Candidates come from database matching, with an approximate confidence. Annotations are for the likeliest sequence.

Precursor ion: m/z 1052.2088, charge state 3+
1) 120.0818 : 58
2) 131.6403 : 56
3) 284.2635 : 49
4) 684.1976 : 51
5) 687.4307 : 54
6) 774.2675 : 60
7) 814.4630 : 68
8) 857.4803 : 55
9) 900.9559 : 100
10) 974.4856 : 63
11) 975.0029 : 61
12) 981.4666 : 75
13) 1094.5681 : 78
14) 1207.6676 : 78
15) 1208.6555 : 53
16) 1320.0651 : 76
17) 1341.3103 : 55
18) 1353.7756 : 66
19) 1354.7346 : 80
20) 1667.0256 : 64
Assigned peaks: 120.0818 imm. F, 814.4630 y9, 900.9559 y19++, 974.4856 y20++, 981.4666 b8, 1094.5681 b9, 1207.6676 b10, 1354.7346 b11
Likeliest peptide: TRIDAYNFLIFPGGFLDGDDLGAAQAAAVR
Estimated confidence: 60%
Lower-ranked matches: other [40%]

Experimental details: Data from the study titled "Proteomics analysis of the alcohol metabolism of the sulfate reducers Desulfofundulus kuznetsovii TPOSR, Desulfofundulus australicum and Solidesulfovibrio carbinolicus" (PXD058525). Experimental condition: material: cells; genotype: wild type; treatment: electron donor: ethanol; dose: 20 mM; medium: sulfate basal medium with cobalt and vitamin B12; time: mid-exponential phase. Proteolysis: trypsin. The measurements used Orbitrap Exploris 480 as the mass spectrometer and HCD for fragmentation.